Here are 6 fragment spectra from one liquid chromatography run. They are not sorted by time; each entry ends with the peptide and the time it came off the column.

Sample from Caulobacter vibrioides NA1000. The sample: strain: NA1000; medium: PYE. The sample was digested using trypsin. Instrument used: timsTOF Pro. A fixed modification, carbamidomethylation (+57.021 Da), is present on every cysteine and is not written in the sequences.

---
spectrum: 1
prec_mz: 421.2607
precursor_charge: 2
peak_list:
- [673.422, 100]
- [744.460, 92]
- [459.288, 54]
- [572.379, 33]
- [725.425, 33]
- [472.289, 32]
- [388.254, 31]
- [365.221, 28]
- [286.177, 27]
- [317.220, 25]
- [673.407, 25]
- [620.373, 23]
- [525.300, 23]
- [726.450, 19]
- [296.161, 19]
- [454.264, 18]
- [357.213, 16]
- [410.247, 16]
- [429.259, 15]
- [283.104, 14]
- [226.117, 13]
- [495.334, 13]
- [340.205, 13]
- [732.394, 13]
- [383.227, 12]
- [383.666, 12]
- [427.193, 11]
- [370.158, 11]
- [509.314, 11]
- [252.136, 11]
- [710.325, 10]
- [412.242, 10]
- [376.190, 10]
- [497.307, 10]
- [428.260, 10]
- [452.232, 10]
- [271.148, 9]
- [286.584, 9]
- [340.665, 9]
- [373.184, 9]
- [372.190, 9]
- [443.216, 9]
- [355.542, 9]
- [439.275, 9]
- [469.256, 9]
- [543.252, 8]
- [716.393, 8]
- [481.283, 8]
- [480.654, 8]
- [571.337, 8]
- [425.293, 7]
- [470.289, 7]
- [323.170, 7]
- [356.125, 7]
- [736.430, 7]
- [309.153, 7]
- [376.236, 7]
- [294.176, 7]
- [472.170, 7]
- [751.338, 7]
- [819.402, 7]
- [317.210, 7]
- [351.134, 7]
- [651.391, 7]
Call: PATLAALGK (confidence 99%)
Annotation:
252.136  b3-H2O
286.177  int ATL
317.220  y3
357.213  int ATLA
365.221  b4-H2O
383.227  b4
388.254  y4
454.264  b5
459.288  y5
497.307  a6
525.300  b6
572.379  y6
620.373  b7-H2O
673.422  y7
726.450  y8-H2O
744.460  y8
tR = 25.5 min

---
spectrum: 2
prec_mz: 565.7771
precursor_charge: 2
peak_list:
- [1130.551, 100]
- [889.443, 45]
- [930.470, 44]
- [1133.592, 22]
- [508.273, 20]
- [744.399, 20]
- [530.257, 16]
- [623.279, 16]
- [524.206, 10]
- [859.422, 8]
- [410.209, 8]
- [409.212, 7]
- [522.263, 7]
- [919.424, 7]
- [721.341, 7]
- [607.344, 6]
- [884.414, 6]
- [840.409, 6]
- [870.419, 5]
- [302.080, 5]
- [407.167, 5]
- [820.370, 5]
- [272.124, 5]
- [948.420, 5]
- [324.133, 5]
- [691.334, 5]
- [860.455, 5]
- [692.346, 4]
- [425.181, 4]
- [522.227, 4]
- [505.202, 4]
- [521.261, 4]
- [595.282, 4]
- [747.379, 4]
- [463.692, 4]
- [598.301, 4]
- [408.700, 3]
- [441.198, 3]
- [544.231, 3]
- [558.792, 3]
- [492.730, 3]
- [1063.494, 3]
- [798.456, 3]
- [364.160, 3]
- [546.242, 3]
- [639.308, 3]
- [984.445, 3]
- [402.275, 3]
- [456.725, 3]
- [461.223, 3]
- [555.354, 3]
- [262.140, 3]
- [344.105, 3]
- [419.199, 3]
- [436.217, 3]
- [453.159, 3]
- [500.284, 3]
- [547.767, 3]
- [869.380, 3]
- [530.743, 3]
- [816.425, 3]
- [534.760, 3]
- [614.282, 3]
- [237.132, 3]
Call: AEADHVVFDK (confidence 99%)
Annotation:
262.140  y2
272.124  b3
409.212  y3
456.725  y8-H2O++
492.730  b9++
508.273  y4
521.261  y9-H2O++
524.206  b5
530.257  y9++
595.282  a6
607.344  y5
623.279  b6
744.399  y6
859.422  y7
930.470  y8
984.445  b9
1130.551  precursor
tR = 18.5 min

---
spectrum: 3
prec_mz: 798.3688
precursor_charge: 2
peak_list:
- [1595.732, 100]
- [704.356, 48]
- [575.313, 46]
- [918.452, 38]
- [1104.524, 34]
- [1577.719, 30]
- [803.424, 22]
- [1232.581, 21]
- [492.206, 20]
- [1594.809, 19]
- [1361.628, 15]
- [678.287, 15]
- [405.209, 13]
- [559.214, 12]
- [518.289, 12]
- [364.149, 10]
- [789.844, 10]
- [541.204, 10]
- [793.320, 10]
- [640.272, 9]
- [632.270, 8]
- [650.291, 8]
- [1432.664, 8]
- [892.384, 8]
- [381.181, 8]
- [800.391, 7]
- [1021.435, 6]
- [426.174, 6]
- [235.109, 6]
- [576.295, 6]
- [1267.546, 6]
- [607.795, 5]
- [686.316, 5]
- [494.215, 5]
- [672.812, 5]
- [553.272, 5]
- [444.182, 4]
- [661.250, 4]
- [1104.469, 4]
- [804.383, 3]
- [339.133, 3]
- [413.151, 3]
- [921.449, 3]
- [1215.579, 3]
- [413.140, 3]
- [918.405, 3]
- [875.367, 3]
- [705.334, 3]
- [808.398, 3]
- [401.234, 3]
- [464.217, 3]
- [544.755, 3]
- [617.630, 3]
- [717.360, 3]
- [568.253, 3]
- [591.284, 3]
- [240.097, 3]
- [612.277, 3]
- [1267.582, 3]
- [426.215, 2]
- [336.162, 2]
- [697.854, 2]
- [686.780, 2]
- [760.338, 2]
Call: YAEQWDVEGLTER (confidence 99%)
Annotation:
235.109  b2
364.149  b3
405.209  y3
492.206  b4
518.289  y4
559.214  int EQWD
575.313  y5
607.795  y10-H2O++
650.291  a5
661.250  b5-NH3
672.812  y11-NH3++
678.287  b5
704.356  y6
789.844  precursor-NH3++
793.320  b6
803.424  y7
875.367  b7-NH3
892.384  b7
918.452  y8
1021.435  b8
1104.524  y9
1232.581  y10
1361.628  y11
1432.664  y12
1595.732  precursor
tR = 36.9 min

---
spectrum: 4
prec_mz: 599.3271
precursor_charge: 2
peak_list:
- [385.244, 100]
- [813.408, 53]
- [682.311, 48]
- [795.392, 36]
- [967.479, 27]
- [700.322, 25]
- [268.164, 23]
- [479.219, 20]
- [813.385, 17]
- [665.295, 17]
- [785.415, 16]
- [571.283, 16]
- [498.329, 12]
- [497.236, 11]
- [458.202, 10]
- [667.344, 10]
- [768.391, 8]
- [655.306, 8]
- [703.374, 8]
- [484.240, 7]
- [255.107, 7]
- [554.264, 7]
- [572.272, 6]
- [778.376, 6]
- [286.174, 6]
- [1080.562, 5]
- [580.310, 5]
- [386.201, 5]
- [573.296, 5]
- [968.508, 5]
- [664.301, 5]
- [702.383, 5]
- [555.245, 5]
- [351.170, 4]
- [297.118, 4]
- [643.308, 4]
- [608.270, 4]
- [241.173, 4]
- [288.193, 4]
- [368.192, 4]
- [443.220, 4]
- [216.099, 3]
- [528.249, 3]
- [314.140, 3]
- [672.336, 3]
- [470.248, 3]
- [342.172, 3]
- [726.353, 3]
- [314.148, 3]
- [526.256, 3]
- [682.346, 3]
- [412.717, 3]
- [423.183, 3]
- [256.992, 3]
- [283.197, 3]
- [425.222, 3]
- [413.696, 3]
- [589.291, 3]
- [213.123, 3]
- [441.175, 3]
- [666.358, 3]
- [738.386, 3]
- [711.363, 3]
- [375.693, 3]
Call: ELGSQGQIPGLV (confidence 99%)
Annotation:
216.099  int SQ
268.164  int IPG
288.193  y3
314.148  int QGQ
385.244  y4
386.201  int LGSQ
497.236  b5-H2O
498.329  y5
554.264  b6-H2O
555.245  b6-NH3
572.272  b6
682.311  b7-H2O
700.322  b7
785.415  a8
795.392  b8-H2O
813.408  b8
967.479  b10
1080.562  b11
tR = 42.5 min

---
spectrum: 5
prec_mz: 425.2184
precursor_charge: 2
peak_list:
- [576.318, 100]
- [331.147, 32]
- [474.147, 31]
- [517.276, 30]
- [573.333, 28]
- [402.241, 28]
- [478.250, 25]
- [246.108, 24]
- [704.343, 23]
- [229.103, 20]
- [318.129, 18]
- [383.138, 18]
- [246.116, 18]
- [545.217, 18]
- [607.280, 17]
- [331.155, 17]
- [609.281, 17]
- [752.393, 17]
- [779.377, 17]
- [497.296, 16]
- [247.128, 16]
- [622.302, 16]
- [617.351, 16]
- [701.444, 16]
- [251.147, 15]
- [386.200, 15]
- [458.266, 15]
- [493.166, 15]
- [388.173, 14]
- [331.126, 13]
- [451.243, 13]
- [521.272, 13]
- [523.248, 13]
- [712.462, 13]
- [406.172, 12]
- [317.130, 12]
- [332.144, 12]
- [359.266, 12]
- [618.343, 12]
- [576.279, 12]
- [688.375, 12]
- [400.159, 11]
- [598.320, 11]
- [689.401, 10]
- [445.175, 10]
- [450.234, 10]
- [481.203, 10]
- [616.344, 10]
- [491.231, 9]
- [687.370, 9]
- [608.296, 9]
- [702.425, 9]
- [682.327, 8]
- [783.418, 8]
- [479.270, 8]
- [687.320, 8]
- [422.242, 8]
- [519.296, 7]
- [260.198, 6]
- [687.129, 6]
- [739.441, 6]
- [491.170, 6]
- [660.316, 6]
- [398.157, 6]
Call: CLGCVIK (confidence 98%)
Annotation:
260.198  y2
331.147  b3
359.266  y3
491.170  b4
519.296  y4
576.318  y5
689.401  y6
tR = 22.5 min

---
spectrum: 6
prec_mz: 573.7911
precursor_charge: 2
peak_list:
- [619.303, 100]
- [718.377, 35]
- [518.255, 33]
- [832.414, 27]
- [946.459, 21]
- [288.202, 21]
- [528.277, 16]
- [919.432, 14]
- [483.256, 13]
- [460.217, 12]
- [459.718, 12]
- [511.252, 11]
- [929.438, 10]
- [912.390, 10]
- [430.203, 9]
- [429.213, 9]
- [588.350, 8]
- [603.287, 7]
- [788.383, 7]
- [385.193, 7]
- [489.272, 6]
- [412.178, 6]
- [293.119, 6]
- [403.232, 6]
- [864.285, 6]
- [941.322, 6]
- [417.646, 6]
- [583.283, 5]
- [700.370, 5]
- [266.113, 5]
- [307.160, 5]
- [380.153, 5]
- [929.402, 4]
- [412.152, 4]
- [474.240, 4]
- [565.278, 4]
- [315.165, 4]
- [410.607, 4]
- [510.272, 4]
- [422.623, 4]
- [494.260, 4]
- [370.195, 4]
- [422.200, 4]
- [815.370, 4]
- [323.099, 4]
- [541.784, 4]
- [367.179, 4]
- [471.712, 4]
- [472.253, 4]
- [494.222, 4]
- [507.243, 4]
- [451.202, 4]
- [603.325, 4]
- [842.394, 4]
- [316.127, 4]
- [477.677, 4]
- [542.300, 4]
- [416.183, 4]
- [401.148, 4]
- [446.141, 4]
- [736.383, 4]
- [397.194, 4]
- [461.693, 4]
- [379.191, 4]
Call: SLNNVTN(+0.98)DIR (confidence 99%)
Annotation:
288.202  y2
315.165  b3
403.232  y3
412.178  b4-NH3
429.213  b4
510.272  b5-H2O
511.252  b5-NH3
518.255  y4
528.277  b5
565.278  precursor-NH3++
619.303  y5
718.377  y6
832.414  y7
929.438  y8-NH3
946.459  y8
tR = 20.4 min